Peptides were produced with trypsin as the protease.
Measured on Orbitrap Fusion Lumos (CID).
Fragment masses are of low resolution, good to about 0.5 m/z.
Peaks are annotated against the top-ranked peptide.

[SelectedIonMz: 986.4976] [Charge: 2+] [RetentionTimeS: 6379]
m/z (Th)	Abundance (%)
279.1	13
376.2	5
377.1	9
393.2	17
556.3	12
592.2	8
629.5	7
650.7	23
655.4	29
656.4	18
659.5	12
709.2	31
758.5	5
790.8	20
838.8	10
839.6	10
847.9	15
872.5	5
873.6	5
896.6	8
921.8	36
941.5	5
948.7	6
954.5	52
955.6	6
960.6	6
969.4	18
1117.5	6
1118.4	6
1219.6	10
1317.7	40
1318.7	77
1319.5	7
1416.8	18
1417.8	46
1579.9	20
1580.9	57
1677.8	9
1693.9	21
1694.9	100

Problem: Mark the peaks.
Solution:
279.1 → y2
393.2 → y3
556.3 → y4
655.4 → y5
629.5 → b4
758.5 → b5
872.5 → b6
1117.5 → b9
1317.7 → b11
1416.8 → b12
1579.9 → b13
1693.9 → b14
376.2 → y3-17
941.5 → b7-18

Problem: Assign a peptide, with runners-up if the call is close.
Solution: [TMT6plex]-QSLAENSGTTVVYNPY
P(correct): 0.99